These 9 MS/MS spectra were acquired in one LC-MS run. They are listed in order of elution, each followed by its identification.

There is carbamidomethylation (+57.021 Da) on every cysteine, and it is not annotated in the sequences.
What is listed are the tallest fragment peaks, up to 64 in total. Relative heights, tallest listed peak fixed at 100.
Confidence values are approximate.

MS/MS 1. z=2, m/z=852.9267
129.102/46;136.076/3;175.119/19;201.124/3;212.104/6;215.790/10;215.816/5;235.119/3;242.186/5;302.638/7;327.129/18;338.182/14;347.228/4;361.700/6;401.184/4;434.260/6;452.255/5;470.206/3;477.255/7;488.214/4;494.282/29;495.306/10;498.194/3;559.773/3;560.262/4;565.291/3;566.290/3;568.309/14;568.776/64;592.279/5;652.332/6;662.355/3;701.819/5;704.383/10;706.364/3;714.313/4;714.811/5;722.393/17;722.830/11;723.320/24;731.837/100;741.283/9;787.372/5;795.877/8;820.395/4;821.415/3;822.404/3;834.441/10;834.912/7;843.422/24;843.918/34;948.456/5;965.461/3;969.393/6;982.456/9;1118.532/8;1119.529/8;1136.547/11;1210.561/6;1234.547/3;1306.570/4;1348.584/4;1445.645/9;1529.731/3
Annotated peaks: 136.076 immonium Y, 175.119 y1, 212.104 int PN, 242.186 b2, 327.129 int PND, 338.182 y2, 477.255 y3-NH3, 494.282 y3, 498.194 int PNDGN, 559.773 y10-H2O 2+, 560.262 y10-NH3 2+, 568.309 b5, 568.776 y10 2+, 592.279 y4-NH3, 704.383 y5-H2O, 722.393 y5, 722.830 y13-H2O 2+, 723.320 y13-NH3 2+, 731.837 y13 2+, 787.372 y14-NH3 2+, 795.877 y14 2+, 820.395 y6-NH3, 843.422 p-H2O 2+, 843.918 p-NH3 2+, 948.456 y8-NH3, 982.456 b10, 1118.532 y10-H2O, 1119.529 y10-H2O M+1, 1136.547 y10, 1210.561 b12, 1234.547 y11-NH3, 1348.584 y12-NH3, 1445.645 y13-NH3, 1529.731 b14
Match: LKPNDGNGADLDRYR at M+1, firm, 99%
Share of listed intensity explained: 72%
Bond coverage: 7 of 14
Protein: Nuclear migration protein nudC (EmuJ_000463400, A0A068Y2R1)
Taxon: Echinococcus multilocularis

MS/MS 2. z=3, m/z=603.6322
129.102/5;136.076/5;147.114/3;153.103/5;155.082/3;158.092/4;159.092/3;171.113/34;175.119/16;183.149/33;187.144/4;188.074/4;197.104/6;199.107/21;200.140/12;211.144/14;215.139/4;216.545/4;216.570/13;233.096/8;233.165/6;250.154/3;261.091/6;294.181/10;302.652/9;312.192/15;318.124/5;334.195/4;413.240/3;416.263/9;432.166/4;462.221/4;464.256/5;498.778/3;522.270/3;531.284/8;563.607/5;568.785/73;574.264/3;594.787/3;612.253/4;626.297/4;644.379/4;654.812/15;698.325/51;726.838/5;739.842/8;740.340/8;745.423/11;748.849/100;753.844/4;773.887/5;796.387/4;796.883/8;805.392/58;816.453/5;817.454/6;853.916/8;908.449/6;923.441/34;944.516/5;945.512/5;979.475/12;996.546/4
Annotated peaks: 136.076 immonium Y, 158.092 y1-NH3, 171.113 a2, 175.119 y1, 183.149 int PL-CO, 187.144 int LT-CO, 199.107 b2, 211.144 int PL, 215.139 int LT, 294.181 b3-H2O, 312.192 b3, 318.124 y2-NH3, 413.240 b4, 432.166 y3-NH3, 462.221 y7 2+, 568.785 y9 2+, 612.253 y4, 626.297 y10 2+, 654.812 y11 2+, 698.325 y12 2+, 739.842 y13-H2O 2+, 740.340 y13-NH3 2+, 748.849 y13 2+, 796.387 y14-H2O 2+, 796.883 y14-NH3 2+, 805.392 y14 2+, 853.916 y15 2+, 923.441 y7
Match: TPLTSGDGRPTLYNCR at M+1, firm, 99%
Share of listed intensity explained: 73%
Bond coverage: 10 of 15
Protein: Anoctamin (EmuJ_000175600, A0A087W085)
Taxon: Echinococcus multilocularis

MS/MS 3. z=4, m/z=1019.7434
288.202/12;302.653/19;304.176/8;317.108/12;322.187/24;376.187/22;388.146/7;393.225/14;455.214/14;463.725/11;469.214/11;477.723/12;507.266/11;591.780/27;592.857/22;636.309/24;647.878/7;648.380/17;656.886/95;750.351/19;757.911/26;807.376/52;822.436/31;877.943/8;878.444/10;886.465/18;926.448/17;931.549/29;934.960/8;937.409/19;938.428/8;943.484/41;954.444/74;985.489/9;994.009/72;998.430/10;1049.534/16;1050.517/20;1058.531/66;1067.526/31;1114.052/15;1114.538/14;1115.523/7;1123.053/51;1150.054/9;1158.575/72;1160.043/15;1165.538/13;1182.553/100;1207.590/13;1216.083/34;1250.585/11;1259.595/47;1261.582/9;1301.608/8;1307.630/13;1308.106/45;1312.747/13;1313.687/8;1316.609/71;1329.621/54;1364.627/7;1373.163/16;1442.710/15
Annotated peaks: 288.202 y2, 304.176 b3-H2O, 317.108 int NSD, 322.187 b3, 376.187 int FLD, 388.146 int NSDA, 393.225 b4, 469.214 b9-NH3 2+, 477.723 b9 2+, 507.266 b5, 591.780 b11 2+, 592.857 y10 2+, 636.309 b6, 656.886 y11 2+, 750.351 b7, 757.911 y13 2+, 807.376 b8, 822.436 y14 2+, 877.943 y15-NH3 2+, 878.444 y15-NH3 2+ M+1, 886.465 y15 2+, 926.448 a9, 931.549 y8, 934.960 y16-NH3 2+, 937.409 b9-NH3, 943.484 y16 2+, 954.444 b9, 985.489 y17-NH3 2+, 994.009 y17 2+, 1058.531 y18 2+, 1067.526 b10, 1114.052 y19-H2O 2+, 1114.538 y19-NH3 2+, 1123.053 y19 2+, 1150.054 y20-NH3 2+, 1158.575 y20 2+, 1165.538 b11-NH3, 1182.553 b11, 1216.083 y21 2+, 1250.585 y22-H2O 2+, 1259.595 y22 2+, 1307.630 y23-H2O 2+, 1308.106 y23-NH3 2+, 1312.747 y11, 1316.609 y23 2+, 1329.621 b12, 1373.163 y24 2+, 1442.710 b13
Match: AIHANENGFLDFINSDAEETNQESDQPRPPAQHIIR at M+2, firm, 99%
Share of listed intensity explained: 88%
Bond coverage: 25 of 35
Protein: UV excision repair protein RAD23 (EmuJ_000444000, A0A068XXQ2)
Taxon: Echinococcus multilocularis

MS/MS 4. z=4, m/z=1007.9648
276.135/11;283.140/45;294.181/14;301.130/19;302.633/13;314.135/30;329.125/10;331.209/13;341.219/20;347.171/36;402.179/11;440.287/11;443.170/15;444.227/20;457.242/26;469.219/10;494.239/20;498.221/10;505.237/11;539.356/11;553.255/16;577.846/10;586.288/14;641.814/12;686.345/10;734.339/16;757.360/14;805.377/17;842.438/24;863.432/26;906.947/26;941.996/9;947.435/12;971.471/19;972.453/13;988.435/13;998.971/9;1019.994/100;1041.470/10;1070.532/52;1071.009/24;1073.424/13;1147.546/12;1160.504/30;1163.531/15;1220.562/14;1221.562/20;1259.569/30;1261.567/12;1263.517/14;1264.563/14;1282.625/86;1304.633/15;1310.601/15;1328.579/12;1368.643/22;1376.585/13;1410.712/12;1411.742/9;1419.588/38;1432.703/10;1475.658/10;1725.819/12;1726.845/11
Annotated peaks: 276.135 int FQ, 283.140 int PAN, 294.181 y2, 301.130 int NW, 314.135 int PES, 329.125 int CPA, 347.171 b3, 402.179 int NWT, 443.170 int CPAN, 444.227 int PSMK, 457.242 y3, 469.219 int PANW, 494.239 b4, 498.221 int PESPS, 586.288 y4, 641.814 y11 2+, 842.438 y7, 863.432 y15 2+, 906.947 y16 2+, 971.471 y8, 1019.994 y18 2+, 1070.532 y9, 1160.504 b10, 1220.562 y21 2+, 1259.569 b11, 1282.625 y11, 1304.633 y23 2+, 1410.712 y12, 1419.588 b12, 1725.819 y15
Match: AFQFVDEHGEVCPANWTPESPSMKPDVEGAKEYFK at M+2, firm, 98%
Share of listed intensity explained: 63%
Bond coverage: 17 of 34
Protein: Thioredoxin peroxidase (EmuJ_000913300, A0A068YDY0)
Taxon: Echinococcus multilocularis

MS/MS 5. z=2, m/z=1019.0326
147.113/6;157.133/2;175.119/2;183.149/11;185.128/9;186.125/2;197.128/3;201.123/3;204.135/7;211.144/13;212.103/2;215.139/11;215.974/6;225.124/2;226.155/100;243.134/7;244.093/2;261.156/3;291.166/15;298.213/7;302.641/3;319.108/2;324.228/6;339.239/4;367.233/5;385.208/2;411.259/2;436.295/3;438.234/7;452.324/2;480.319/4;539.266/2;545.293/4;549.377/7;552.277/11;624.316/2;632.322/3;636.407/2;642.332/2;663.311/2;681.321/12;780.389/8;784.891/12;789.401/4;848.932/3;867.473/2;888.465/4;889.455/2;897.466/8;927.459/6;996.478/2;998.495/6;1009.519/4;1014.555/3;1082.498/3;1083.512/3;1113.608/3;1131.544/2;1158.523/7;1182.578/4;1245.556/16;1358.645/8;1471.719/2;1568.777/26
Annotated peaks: 147.113 y1, 183.149 int LP-CO, 186.125 y2-H2O, 201.123 int LS, 204.135 y2, 211.144 int LP, 215.139 a2, 225.124 b2-H2O, 226.155 int PK, 243.134 b2, 244.093 int EN, 291.166 y3, 319.108 int SCA, 324.228 int PLL, 339.239 int LPK, 411.259 int PLLS, 436.295 int LPKP, 438.234 y4, 452.324 int KPLL, 549.377 int PKPLL, 552.277 y5, 636.407 int PKPLLS, 642.332 int PLLSCA, 663.311 y6-H2O, 681.321 y6, 780.389 y7, 784.891 y14 2+, 848.932 y15 2+, 888.465 y16-H2O 2+, 897.466 y16 2+, 927.459 y8, 998.495 y9, 1009.519 p-H2O 2+, 1158.523 y10, 1245.556 y11, 1358.645 y12, 1471.719 y13, 1568.777 y14
Match: ELPKPLLSCAFVENFSGK at M+1, firm, 99%
Share of listed intensity explained: 80%
Bond coverage: 16 of 17
Protein: RhoGAP domain containing protein (A0A068Y5H5)
Taxon: Echinococcus multilocularis

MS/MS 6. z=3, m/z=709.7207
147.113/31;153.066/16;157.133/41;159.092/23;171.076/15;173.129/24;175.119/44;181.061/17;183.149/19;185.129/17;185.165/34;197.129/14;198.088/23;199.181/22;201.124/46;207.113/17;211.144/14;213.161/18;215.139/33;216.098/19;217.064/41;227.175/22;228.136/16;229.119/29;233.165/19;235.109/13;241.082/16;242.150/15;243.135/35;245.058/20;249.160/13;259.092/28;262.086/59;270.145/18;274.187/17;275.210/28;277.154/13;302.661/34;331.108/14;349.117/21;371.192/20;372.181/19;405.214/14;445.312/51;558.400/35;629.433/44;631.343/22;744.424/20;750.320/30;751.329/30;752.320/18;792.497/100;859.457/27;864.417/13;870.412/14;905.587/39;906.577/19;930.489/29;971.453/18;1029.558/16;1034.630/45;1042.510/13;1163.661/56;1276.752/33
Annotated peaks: 147.113 y1, 198.088 b2-CH4SO, 242.150 int ALG, 245.058 b2-NH3, 262.086 b2, 275.210 y2, 331.108 b3-H2O, 349.117 b3, 405.214 int YALG, 445.312 y4, 558.400 y5, 629.433 y6, 792.497 y7, 905.587 y8, 1034.630 y9, 1163.661 y10, 1276.752 y11
Match: M(ox)NSLTSSLLEEIYALGLKK at M+1, firm, 99%
Share of listed intensity explained: 37%
Bond coverage: 12 of 18
Protein: Prostaglandin H2 D isomerase (EmuJ_000459050, A0A068Y500)
Taxon: Echinococcus multilocularis

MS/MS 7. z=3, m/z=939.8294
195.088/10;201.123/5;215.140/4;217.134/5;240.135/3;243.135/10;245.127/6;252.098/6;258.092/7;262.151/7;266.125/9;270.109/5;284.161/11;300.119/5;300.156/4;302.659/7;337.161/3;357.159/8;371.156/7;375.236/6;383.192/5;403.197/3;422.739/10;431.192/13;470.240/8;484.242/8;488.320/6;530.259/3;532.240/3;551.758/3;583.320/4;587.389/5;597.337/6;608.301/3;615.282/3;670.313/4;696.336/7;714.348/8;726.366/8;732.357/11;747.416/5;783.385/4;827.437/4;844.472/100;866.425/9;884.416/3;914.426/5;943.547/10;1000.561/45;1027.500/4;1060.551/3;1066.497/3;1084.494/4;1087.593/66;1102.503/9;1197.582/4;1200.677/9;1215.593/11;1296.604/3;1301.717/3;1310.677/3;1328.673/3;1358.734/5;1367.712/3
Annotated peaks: 201.123 b2, 215.140 int TI, 243.135 int LE, 245.127 y2-NH3, 258.092 int PC, 262.151 y2, 284.161 b3-H2O, 300.119 int PSD, 300.156 int TTP, 357.159 int VPC, 371.156 int GEPS, 375.236 y3, 403.197 int TPFG, 422.739 y7 2+, 431.192 int PFGE, 470.240 int PCVL, 484.242 int PSDAL, 488.320 y4, 587.389 y5, 615.282 int PFGEPS, 714.348 b7-H2O, 732.357 b7, 747.416 y6, 827.437 y7-NH3, 844.472 y7, 943.547 y8, 1000.561 y9, 1084.494 b11-H2O, 1087.593 y10, 1102.503 b11, 1197.582 b12-H2O, 1200.677 y11, 1215.593 b12, 1301.717 y12, 1328.673 b13
Match: VTTPFGEPSDALLEGTISGVPCVLLSR at M+2, firm, 99%
Share of listed intensity explained: 75%
Bond coverage: 16 of 26
Protein: Purine nucleoside phosphorylase (A0A068Y2N0)
Taxon: Echinococcus multilocularis

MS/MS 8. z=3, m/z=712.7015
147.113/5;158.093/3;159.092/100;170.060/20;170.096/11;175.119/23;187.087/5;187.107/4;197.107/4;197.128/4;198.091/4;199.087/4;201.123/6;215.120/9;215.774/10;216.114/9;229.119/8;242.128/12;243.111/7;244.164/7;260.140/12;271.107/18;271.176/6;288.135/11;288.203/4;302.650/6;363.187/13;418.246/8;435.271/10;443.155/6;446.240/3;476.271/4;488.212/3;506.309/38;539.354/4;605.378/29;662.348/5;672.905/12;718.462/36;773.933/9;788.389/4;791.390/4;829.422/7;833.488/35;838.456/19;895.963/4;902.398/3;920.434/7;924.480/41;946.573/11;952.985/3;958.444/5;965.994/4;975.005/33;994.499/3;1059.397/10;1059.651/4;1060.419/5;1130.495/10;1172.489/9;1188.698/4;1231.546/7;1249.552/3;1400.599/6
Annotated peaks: 158.093 y1-NH3, 159.092 immonium W, 175.119 y1, 201.123 int ID-CO, 229.119 int ID, 260.140 a2, 271.176 y2-NH3, 288.135 b2, 288.203 y2, 418.246 y3-NH3, 435.271 y3, 488.212 int ESDR, 506.309 y4, 605.378 y5, 672.905 y11 2+, 718.462 y6, 773.933 y13 2+, 833.488 y7, 838.456 y14 2+, 895.963 y15 2+, 924.480 y16 2+, 946.573 y8, 965.994 y17-H2O 2+, 975.005 y17 2+, 1059.397 b9-NH3, 1059.651 y9, 1172.489 b10-NH3, 1188.698 y10, 1400.599 b12-NH3
Match: WTGDESDRELIDLVAFLR at M+1, firm, 99%
Share of listed intensity explained: 68%
Bond coverage: 16 of 17
Protein: Mitochondrial import inner membrane translocase subunit TIM50 (EmuJ_000466000, A0A068XZ13)
Taxon: Echinococcus multilocularis

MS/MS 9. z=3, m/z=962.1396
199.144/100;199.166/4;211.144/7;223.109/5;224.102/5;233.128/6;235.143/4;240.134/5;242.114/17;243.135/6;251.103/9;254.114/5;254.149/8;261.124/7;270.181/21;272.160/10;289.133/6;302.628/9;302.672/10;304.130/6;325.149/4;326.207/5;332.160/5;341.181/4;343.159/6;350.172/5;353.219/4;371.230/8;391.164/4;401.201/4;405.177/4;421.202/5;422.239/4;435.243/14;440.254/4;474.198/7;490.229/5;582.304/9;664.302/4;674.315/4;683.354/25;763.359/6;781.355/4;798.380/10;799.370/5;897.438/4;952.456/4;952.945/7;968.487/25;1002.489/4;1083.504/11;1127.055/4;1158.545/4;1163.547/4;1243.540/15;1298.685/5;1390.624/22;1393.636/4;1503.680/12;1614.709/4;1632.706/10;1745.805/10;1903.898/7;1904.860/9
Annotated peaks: 199.144 b2, 223.109 int SY-CO, 243.135 int LE, 251.103 int SY, 254.149 int VAT-H2O, 270.181 b3, 272.160 int VAT, 289.133 int CK, 332.160 int SYV-H2O, 350.172 int SYV, 353.219 b4-H2O, 371.230 b4, 401.201 int SALE, 435.243 y3, 440.254 b5-H2O, 582.304 y4, 683.354 y5, 781.355 y6-NH3, 798.380 y6, 952.456 y16 2+, 968.487 y8, 1083.504 y9, 1243.540 y10, 1390.624 y11, 1503.680 y12, 1614.709 y13-H2O, 1745.805 y14, 1903.898 y16
Match: VVATSTASYVSALELFCDGLDTFCKK at M+2, firm, 99%
Share of listed intensity explained: 64%
Bond coverage: 14 of 25
Protein: Arfaptin 2 (EmuJ_000192300, A0A087W0A0)
Taxon: Echinococcus multilocularis

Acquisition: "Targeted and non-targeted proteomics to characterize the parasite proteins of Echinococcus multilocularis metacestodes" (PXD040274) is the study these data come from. The specimen is from Echinococcus multilocularis. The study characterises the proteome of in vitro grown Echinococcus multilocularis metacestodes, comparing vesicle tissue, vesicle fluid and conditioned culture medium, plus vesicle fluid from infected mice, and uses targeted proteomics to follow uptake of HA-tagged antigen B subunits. Sample conditions: material: metacestode vesicle tissue; method: nanoLC C18, Q Exactive, data-dependent label-free. For digestion, trypsin was used. The data were collected using HCD fragmentation.